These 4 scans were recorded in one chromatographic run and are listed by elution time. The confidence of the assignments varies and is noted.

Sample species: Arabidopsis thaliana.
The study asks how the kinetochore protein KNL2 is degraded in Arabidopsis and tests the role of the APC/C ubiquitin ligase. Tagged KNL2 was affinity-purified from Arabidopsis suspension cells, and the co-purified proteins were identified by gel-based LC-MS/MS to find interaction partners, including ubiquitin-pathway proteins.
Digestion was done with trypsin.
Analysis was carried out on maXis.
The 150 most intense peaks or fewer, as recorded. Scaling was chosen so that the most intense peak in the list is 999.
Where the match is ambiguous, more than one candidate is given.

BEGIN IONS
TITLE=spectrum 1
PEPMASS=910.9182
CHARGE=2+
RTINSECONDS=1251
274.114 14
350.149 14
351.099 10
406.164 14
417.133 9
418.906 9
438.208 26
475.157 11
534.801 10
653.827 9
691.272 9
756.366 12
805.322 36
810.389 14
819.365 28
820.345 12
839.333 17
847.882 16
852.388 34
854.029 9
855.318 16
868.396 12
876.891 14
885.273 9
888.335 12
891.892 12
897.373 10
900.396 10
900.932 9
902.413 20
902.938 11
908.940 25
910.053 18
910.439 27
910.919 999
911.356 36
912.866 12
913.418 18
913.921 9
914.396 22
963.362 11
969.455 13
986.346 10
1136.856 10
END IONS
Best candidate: KGHDGEEVTETQDFTK
Confidence: 60%
Observed mass: 1819.822 Da
Annotated peaks:
868.396,y7
969.455,y8
438.208,b4
852.388,b8
902.413,precursor-NH3^2
910.919,precursor^2

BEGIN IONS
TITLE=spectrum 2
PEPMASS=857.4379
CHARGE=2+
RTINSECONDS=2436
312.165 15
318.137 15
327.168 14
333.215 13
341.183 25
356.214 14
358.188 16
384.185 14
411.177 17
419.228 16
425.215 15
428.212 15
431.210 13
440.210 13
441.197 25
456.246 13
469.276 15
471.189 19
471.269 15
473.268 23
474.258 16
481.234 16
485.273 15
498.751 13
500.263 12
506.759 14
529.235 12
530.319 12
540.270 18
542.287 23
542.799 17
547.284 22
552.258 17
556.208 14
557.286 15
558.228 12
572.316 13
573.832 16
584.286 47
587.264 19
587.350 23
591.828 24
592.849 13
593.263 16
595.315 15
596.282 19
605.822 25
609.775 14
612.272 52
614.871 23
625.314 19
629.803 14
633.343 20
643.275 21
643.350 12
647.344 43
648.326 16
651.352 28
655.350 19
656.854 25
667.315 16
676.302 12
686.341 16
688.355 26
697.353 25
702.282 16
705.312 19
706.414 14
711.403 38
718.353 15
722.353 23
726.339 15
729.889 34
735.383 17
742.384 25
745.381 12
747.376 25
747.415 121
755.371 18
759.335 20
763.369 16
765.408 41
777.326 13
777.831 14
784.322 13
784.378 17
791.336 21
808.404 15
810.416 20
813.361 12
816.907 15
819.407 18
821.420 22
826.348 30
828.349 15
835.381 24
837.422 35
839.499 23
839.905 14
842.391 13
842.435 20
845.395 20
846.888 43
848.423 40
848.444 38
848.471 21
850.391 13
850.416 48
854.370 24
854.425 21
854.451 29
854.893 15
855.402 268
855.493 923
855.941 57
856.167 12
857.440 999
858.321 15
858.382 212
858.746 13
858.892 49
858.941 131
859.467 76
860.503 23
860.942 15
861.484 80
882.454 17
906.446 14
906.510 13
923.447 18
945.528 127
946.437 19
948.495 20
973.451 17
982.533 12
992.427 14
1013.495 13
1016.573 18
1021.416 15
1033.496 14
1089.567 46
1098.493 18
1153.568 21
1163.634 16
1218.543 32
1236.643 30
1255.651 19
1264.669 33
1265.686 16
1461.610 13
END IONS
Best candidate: VPSGHFAAVTDVTWAR
Confidence: 90%
Error: -1.3 ppm
Matched intensity: 21%
Observed mass: 1712.861 Da
Residues whose order the peaks leave open: V1-G4, D11-R16
Annotated peaks:
747.376,y6
848.423,y7
474.258,y8^2
1089.567,y10
1236.643,y11
341.183,b4
625.314,b6
848.444,precursor-H2O^2
857.440,precursor^2

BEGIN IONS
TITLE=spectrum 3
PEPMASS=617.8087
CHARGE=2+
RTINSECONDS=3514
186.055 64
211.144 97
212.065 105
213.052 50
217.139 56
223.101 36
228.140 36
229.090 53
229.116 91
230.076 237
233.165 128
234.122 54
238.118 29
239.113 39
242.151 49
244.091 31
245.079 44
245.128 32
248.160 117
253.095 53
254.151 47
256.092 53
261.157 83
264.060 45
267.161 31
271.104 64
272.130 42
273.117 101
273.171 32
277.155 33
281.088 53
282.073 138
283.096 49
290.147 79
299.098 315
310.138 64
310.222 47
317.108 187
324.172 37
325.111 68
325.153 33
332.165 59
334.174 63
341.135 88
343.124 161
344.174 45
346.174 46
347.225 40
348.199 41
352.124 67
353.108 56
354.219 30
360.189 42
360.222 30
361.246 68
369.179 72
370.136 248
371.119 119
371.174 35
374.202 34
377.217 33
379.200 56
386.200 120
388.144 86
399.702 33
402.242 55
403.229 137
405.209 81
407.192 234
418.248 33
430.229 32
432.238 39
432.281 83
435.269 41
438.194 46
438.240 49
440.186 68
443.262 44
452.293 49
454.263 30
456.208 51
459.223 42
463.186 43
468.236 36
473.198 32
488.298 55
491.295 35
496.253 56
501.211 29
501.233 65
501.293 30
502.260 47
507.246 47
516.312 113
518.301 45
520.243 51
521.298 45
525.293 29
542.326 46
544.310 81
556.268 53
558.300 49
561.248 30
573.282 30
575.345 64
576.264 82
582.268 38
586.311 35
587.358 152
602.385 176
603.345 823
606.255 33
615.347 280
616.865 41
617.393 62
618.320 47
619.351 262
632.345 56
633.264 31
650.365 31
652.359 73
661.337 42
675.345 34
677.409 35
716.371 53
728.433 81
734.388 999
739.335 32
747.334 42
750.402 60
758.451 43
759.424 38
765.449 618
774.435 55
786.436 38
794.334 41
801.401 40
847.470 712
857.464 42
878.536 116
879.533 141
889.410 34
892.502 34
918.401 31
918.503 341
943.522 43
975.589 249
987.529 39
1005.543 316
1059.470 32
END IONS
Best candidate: DNSALMSILDR
Confidence: 99%
Error: +0.4 ppm
Matched intensity: 41%
From protein: Vacuolar-sorting protein BRO1 (BRO1, F4HXZ1)
Position in protein: 527-537
Taxon: Arabidopsis thaliana
Observed mass: 1233.603 Da
Residues whose order the peaks leave open: D1-N2, D10-R11
Annotated peaks:
290.147,y2
403.229,y3
516.312,y4
603.345,y5
734.388,y6
847.470,y7
918.503,y8
1005.543,y9
230.076,b2
317.108,b3
388.144,b4
501.233,b5
272.130,y2-H2O
273.117,y2-NH3
386.200,y3-NH3
586.311,y5-NH3
716.371,y6-H2O
987.529,y9-H2O
212.065,b2-H2O
213.052,b2-NH3
299.098,b3-H2O
370.136,b4-H2O
371.119,b4-NH3
229.116,LD internal
332.165,LMS internal
Another precursor seems to contribute: FLPLYGLAITK, 2+, precursor 618.37. Ions: y2 248.160, b2 261.157, y3 361.246, y4 432.281, y6 602.385, y7 765.449, y8 878.536, y9 975.589

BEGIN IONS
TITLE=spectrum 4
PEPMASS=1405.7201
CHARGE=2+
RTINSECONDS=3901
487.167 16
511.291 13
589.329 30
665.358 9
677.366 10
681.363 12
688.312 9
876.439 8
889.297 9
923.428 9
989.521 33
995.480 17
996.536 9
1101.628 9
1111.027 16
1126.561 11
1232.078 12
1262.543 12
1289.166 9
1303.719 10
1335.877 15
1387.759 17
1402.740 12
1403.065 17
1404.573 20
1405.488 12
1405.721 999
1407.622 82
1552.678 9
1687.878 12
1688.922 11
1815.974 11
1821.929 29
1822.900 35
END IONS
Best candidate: LFAVSSAAEIPNQFVLQQYDNQLSK
Confidence: 60%
Observed mass: 2809.426 Da
Annotated peaks:
589.329,y5
995.480,y8
1821.929,y15
876.439,b9
989.521,b10
1687.878,b16
1815.974,b17
1405.721,precursor^2